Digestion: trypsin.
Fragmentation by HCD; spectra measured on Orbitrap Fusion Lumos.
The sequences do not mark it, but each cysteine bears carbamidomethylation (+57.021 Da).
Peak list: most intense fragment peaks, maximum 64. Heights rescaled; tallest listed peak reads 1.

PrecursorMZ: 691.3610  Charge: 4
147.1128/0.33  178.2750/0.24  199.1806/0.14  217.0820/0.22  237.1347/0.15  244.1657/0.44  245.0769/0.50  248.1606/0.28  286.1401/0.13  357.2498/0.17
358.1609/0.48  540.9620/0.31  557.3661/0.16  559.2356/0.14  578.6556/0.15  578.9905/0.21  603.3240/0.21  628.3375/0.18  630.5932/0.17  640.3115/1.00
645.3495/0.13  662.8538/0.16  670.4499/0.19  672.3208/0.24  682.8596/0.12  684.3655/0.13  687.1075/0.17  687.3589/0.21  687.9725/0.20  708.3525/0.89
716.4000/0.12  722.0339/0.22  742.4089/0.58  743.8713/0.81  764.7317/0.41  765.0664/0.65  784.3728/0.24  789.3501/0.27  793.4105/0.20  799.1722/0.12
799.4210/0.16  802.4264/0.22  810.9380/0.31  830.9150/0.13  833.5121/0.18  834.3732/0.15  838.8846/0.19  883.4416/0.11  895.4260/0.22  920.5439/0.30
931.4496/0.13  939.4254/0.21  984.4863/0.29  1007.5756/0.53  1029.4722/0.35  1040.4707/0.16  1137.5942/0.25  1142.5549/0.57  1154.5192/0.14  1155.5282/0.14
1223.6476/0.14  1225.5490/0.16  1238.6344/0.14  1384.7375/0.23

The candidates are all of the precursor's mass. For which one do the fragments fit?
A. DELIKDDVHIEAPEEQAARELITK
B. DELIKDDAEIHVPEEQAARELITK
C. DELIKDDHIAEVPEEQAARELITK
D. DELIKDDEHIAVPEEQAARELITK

The peptide is DELIKDDAEIHVPEEQAARELITK (B). Matched b and y fragment ions: 10 for A, 17 for B, 12 for C and 12 for D.

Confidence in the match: secure
Marked peaks: 147.1128 [y1], 248.1606 [y2], 1384.7375 [y12], 742.4089 [y13(2+)], 810.9380 [y14(2+)], 540.9620 [y14(3+)], 578.6556 [y15(3+)], 645.3495 [y17(3+)], 722.0339 [y19(3+)], 764.7317 [y20(3+)], 802.4264 [y21(3+)], 245.0769 [b2], 358.1609 [b3], 1029.4722 [b9], 1142.5549 [b10], 640.3115 [b11(2+)], 931.4496 [b16(2+)], 684.3655 [y12-NH3(2+)], 1137.5942 [y20-H2O(2+)], 217.0820 [a2], 687.1075 [parent-NH3(4+)], 237.1347 [internal HV], 578.9905 [y15(3+) isotope], 687.3589 [parent-NH3(4+) isotope], 765.0664 [y20(3+) isotope]